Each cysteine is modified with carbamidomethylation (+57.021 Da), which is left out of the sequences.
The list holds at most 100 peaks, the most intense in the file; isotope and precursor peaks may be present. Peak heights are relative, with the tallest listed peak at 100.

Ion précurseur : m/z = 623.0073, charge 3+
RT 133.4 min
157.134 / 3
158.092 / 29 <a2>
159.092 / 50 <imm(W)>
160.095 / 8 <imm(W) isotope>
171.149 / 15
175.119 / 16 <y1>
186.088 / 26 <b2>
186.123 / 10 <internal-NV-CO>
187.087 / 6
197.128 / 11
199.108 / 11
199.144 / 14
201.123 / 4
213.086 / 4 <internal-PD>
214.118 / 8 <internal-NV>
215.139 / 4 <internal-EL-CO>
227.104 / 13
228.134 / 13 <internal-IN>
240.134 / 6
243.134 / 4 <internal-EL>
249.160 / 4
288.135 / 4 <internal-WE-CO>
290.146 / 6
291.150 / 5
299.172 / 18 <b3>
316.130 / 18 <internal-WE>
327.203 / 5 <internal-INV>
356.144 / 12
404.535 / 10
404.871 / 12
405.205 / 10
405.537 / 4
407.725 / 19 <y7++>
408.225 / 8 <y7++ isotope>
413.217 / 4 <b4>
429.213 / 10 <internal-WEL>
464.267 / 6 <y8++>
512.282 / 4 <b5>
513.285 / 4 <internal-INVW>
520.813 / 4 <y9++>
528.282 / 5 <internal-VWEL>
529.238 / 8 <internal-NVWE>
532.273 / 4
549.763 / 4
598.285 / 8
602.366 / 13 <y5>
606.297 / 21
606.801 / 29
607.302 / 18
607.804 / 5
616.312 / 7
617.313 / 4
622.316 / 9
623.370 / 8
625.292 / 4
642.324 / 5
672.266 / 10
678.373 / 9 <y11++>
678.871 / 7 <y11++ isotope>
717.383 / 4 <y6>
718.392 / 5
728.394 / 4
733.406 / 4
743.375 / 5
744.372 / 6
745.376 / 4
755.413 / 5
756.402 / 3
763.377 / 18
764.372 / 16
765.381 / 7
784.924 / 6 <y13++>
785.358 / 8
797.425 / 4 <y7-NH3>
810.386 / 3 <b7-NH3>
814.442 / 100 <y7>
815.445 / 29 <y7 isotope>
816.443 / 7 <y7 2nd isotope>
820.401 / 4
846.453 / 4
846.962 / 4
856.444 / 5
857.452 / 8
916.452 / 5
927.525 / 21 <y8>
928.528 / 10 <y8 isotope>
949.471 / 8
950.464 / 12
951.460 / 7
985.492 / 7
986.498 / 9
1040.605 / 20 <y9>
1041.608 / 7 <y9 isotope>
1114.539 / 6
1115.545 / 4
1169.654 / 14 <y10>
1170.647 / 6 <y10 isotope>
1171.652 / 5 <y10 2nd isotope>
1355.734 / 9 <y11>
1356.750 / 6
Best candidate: NAINVWELLPDAVKER, 99%
Elemental formula: C84H135N23O25; Calculated monoisotopic mass: 1865.9999 Da; Intensity explained: 55%; Cleavages seen: 11 of 15; Protein match: Flavin-dependent thymidylate synthase (thyX, O66883); Organism: Aquifex aeolicus; Measured neutral mass: 1866.000 Da

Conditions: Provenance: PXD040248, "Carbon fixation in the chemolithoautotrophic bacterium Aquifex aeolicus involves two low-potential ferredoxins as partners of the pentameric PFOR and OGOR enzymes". Sample species: Aquifex aeolicus. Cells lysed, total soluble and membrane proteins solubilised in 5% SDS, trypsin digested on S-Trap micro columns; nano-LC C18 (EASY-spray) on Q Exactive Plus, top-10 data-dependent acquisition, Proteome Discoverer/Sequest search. Proteolytic enzyme: trypsin. The fragments were produced by HCD.